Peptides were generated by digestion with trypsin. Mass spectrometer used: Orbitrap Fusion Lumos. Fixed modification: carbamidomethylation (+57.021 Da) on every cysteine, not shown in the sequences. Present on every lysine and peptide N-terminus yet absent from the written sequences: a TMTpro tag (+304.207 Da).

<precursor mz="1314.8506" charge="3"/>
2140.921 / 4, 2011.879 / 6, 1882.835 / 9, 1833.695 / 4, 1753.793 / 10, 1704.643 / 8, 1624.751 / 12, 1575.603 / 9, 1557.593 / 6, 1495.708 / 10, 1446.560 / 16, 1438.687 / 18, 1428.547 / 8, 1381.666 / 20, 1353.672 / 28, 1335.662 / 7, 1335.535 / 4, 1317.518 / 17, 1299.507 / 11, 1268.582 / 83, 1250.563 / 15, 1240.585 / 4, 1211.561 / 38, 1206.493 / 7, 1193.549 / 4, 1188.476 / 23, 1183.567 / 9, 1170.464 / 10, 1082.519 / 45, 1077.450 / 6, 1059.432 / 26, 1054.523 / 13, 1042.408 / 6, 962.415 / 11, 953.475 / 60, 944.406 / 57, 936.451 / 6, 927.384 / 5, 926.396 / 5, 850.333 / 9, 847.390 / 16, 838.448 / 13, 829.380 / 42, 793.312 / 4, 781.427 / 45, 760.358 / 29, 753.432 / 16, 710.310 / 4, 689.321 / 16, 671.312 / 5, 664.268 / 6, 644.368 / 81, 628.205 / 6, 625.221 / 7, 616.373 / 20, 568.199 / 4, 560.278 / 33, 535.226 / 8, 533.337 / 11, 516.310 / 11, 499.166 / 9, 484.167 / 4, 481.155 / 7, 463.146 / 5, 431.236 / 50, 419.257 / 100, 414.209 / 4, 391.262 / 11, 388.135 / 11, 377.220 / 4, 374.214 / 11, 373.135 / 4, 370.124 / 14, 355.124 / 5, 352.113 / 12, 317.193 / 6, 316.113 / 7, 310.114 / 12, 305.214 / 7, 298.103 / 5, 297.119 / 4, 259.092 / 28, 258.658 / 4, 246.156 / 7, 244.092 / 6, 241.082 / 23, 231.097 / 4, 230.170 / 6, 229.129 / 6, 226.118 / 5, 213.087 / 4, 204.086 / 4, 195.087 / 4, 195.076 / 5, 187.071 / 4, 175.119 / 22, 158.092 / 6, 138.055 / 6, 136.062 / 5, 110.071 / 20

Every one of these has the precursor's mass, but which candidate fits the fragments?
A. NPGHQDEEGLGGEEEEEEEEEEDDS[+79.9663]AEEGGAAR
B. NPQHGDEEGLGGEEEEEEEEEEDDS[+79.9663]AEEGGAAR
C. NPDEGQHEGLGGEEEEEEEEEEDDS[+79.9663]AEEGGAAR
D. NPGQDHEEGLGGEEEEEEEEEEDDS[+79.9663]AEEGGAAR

Best fit: B
How many b and y ions does each candidate match? 23 for A, 25 for B, 21 for C and 22 for D.

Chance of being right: 99%
Marked peaks: 419.257 = b1; 1268.582 = b9; 644.368 = b3; 953.475 = b6; 944.406 = y10-H3PO4; 431.236 = y5; 1082.519 = b7; 781.427 = b4; 829.380 = y9-H3PO4; 1211.561 = b8; 560.278 = y6; 760.358 = y8; 259.092 = int EE; 1353.672 = a10; 1059.432 = y11-H3PO4; 241.082 = int EE-H2O; 1188.476 = y12-H3PO4; 175.119 = y1; 110.071 = Imm-H; 1381.666 = b10; 616.373 = a3; 1438.687 = b11; 1317.518 = y13-H3PO4; 689.321 = y7; 753.432 = a4; 1446.560 = y14-H3PO4; 1250.563 = b9-H2O; 370.124 = int EEE-H2O; 838.448 = b5; 1054.523 = a7; 1624.751 = b13; 310.114 = int HGD; 388.135 = int EEE; 391.262 = a1; 516.310 = b2; 374.214 = y4; 1753.793 = b14; 1495.708 = b12; 1183.567 = a8; 1575.603 = y15-H3PO4; 1882.835 = b15; 535.226 = int PQHGD; 1704.643 = y16-H3PO4; 305.214 = tag ion; 246.156 = y2; 316.113 = int EEG; 158.092 = y1-NH3; 936.451 = b6-NH3; 244.092 = int GGE; 317.193 = y3; 664.268 = int PQHGDE; 2011.879 = b16; 229.129 = y2-NH3; 298.103 = int EEG-H2O; 226.118 = int PQ; 671.312 = y7-H2O; 195.087 = int HG; 231.097 = int EE-CO; 187.071 = int EG; 1193.549 = b8-H2O; 373.135 = int GGEE; 1833.695 = y17-H3PO4; 414.209 = y5-NH3; 1240.585 = a9; 2140.921 = b17